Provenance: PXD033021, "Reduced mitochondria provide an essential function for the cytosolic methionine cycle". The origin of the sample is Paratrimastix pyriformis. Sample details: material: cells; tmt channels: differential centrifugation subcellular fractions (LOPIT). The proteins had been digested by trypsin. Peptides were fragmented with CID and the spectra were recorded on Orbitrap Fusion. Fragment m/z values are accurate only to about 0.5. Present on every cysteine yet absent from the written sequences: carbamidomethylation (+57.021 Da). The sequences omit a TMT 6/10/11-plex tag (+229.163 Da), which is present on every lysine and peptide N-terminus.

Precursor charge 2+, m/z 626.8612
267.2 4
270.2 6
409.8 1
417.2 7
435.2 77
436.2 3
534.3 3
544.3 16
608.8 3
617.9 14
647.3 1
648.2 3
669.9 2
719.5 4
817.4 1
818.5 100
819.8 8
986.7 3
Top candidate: TFGLAVPATF
Reliability: probable, 90%
Competing matches: none found
Modifications: only the fixed ones
Molecular formula: C58[13C]4H94N11[15N]O15
Share of listed intensity explained: 84%
Bond coverage: 3 of 9
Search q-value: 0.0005
Taxon: Paratrimastix pyriformis
Precursor neutral mass: 1251.708 Da
Order not shown by the fragments: T1-A5, P7-A8, T9-F10
Fragment assignments:
267.2 4 y2+
270.2 6 ?
409.8 1 ?
417.2 7 y4-H2O+
435.2 77 y4+
436.2 3 y4+ 13C
534.3 3 y5+
544.3 16 ?
608.8 3 ?
617.9 14 precursor-H2O++
647.3 1 ?
648.2 3 ?
669.9 2 ?
719.5 4 b5+
817.4 1 ?
818.5 100 b6+
819.8 8 ?
986.7 3 b8+